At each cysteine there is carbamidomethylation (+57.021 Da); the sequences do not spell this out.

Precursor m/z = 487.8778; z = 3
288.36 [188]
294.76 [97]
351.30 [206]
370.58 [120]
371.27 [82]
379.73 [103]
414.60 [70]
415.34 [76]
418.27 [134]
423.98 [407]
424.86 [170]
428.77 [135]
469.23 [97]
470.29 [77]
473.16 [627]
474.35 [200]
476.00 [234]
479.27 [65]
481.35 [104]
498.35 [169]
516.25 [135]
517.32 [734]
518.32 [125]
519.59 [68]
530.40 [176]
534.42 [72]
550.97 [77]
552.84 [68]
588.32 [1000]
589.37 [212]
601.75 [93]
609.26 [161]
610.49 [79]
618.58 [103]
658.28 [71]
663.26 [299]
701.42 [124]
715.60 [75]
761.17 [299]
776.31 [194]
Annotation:
y4 517.32
y5 588.32
y5++ 294.76
y6 701.42
y6++ 351.30
b6 761.17
b8++ 473.16
b10++ 601.75
b11++ 658.28
y3-NH3 371.27
b6-H3PO4 663.26
b7-H3PO4 776.31
b7-H2O++ 428.77
b8-H3PO4++ 423.98
b10-H3PO4++ 552.84
b11-H3PO4++ 609.26
y4 M+1 518.32
y5 M+1 589.37
Top candidate: S[+79.9663]M[+15.9949]STEELAEQLK
Confidence: toss-up
Could also be: SM[+15.9949]S[+79.9663]TEELAEQLK [long shot]; SM[+15.9949]ST[+79.9663]EELAEQLK [long shot]

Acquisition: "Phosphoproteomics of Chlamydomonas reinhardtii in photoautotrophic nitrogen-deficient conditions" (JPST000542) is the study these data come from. The study asks which phosphorylation events depend on the kinase TAR1 in Chlamydomonas reinhardtii under photoautotrophic nitrogen-deficient conditions with air containing 5% CO2. Wild type, the tar1-1 mutant and a third line (C1, probably a complemented line) were sampled at 0, 0.5 and 6 h, with four replicates each, for phosphoproteomics. Conditions of this sample: organism: Chlamydomonas reinhardtii; material: cells; genotype: wild type; medium: photoautotrophic, nitrogen-deficient, air with 5% CO2. Digestion was done with trypsin. Acquisition was done on LTQ Orbitrap. Fragment m/z values are accurate only to about 0.5.